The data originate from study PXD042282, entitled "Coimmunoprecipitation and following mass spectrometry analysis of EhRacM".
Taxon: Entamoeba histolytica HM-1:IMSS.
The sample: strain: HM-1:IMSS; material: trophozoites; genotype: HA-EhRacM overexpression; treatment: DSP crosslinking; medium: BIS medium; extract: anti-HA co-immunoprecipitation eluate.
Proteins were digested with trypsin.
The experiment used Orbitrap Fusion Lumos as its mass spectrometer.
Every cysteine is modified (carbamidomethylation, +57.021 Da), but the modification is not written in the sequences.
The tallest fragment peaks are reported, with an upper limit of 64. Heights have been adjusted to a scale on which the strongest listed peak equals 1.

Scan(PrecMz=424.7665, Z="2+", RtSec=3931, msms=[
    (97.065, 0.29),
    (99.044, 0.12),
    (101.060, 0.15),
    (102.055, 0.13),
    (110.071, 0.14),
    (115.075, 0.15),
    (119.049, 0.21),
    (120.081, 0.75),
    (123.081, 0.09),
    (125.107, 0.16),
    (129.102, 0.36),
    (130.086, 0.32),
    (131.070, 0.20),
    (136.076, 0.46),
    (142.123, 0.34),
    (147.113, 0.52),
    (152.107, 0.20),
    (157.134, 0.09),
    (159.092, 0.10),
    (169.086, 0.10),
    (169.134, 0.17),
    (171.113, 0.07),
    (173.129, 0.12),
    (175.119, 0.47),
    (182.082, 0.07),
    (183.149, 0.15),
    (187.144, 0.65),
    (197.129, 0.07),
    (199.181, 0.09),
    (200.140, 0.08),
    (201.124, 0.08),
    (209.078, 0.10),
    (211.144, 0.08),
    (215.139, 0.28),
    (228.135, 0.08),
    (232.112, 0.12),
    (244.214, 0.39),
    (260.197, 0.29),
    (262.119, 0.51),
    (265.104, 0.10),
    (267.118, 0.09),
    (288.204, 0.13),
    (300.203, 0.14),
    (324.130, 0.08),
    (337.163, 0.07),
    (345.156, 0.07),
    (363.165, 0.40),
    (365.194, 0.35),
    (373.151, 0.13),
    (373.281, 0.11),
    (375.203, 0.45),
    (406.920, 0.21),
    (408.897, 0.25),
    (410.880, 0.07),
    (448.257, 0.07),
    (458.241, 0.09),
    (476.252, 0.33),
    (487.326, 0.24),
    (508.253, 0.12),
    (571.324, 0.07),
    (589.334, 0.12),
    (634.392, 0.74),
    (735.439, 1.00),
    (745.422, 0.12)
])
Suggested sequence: LTFNLIK - 0.99
Calculated monoisotopic mass: 847.5167 Da
Error: +2.0 ppm
Matched intensity: 49%
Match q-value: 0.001
Observed mass: 847.518 Da
Order not fixed by the main ion series: none
Interpreted peaks: 147.113 is y1 | 260.197 is y2 | 373.281 is y3 | 487.326 is y4 | 634.392 is y5 | 735.439 is y6 | 215.139 is b2 | 476.252 is b4 | 589.334 is b5 | 129.102 is y1-H2O | 130.086 is y1-NH3 | 197.129 is b2-H2O | 458.241 is b4-H2O | 571.324 is b5-H2O | 187.144 is a2 | 448.257 is a4 | 345.156 is internal TFN-H2O | 363.165 is internal TFN | 375.203 is internal FNL | 120.081 is imm. F